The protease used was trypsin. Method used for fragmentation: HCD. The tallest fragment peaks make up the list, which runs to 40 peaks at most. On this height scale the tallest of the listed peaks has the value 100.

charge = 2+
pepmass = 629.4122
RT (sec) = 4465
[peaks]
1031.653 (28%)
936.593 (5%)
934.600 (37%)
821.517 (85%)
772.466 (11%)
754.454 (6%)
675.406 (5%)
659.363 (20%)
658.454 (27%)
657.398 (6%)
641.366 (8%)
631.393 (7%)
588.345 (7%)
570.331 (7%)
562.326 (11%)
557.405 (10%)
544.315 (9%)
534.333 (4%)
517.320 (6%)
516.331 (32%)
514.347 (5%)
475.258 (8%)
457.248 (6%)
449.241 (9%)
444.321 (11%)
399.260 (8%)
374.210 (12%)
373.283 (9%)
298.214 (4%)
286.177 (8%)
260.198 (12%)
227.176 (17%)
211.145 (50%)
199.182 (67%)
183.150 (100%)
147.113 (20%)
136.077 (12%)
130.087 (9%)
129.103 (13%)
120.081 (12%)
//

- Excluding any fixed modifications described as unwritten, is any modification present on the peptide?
  No reportable modification.

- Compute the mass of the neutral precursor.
  1256.810 Da, which is the difference m/z − 1.00728 multiplied by 2.

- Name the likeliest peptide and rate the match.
  LLPLYTLALLK
ID confidence: 85%
Next best: LLPLYTLALIK (confidence 15%)

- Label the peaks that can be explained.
  129.103 -> y1-18, 130.087 -> y1-17, 136.077 -> Imm-Y, 147.113 -> y1, 183.150 -> internal-LP-28, 199.182 -> a2, 211.145 -> internal-LP, 227.176 -> b2, 260.198 -> y2, 286.177 -> internal-TLA, 298.214 -> internal-LAL, 373.283 -> y3, 374.210 -> internal-PLY, 399.260 -> internal-TLAL, 444.321 -> y4, 449.241 -> internal-YTLA, 475.258 -> internal-PLYT, 516.331 -> y9(2+), 557.405 -> y5, 588.345 -> internal-PLYTL, 658.454 -> y6, 821.517 -> y7, 934.600 -> y8, 1031.653 -> y9